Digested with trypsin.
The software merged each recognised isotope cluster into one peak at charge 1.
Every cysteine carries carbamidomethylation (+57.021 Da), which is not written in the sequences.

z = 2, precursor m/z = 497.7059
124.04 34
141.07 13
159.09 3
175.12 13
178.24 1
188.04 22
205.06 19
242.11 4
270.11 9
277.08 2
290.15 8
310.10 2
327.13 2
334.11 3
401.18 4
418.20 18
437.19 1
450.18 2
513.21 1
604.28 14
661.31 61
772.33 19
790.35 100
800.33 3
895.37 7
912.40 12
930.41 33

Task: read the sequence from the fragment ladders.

The 2+ precursor at m/z 497.7059 corresponds to a neutral mass of 993.397 Da.

Reading the y ions from the C-terminus, with water plus a proton (19.018) as the start:
y1 175.12: +156.10 = R
y2 290.15: +115.03 = D
y3 418.20: +128.05 = Q
y4 604.28: +186.08 = W
y5 661.31: +57.03 = G
y6 790.35: +129.04 = E
Gap between the last y ion and the whole peptide (MH+): 204.05 = tentatively G + M(+15.99), order unknown

b series | from N-terminus | start H+ (1.007):
b2 205.06: +204.05 = tentatively G + M(+15.99), order unknown
b3 334.11: +129.05 = E

So far the sequence reads <204.05>EGWQDR, with masses in place of the unread parts.

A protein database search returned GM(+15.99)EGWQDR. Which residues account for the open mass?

204.05: GM(+15.99), 204.057 by calculation
Whole peptide: calculated 993.397 Da, measured 993.397.

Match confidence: high
Annotation: y1 = 175.12, y2 = 290.15, y3 = 418.20, y4 = 604.28, y5 = 661.31, y6 = 790.35, b2 = 205.06, b3 = 334.11, y3-NH3 = 401.18, y6-H2O = 772.33, b2-CH4SO = 141.07, b3-CH4SO = 270.11, b4-CH4SO = 327.13, b5-CH4SO = 513.21, int. M(+15.99)E = 277.08, Imm-W = 159.09